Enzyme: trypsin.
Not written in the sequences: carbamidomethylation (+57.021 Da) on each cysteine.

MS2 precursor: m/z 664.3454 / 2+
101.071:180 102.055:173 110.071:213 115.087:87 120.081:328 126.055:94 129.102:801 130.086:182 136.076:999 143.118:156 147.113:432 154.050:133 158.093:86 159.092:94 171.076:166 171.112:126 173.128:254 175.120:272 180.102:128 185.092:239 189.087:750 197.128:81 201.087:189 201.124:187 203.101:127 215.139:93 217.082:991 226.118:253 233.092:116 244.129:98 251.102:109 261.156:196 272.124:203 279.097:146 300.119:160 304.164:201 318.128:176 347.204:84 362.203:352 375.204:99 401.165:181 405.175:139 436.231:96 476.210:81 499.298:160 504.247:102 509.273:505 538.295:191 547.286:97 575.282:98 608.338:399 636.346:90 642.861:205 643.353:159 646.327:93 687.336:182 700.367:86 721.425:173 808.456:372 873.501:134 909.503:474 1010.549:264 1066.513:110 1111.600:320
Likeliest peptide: SETTTSIVFTNK
Posterior probability: 90%
PTMs: none; Formula: C57H94N14O22; Precursor mass error: +7.2 ppm; Explained intensity: 56%; Bond coverage: 10 of 11; Measured neutral mass: 1326.676 Da; Order not fixed by the main ion series: S1-E2
What each peak is:
102.055  E immonium
120.081  F immonium
129.102  y1-H2O
130.086  y1-NH3
147.113  y1
173.128  SI-CO internal
185.092  TT-H2O internal
189.087  a2
201.124  SI internal
203.101  TT internal
217.082  b2
244.129  y2-NH3
261.156  y2
300.119  b3-H2O
318.128  b3
362.203  y3
401.165  b4-H2O
509.273  y4
608.338  y5
721.425  y6
808.456  y7
909.503  y8
1010.549  y9
1111.600  y10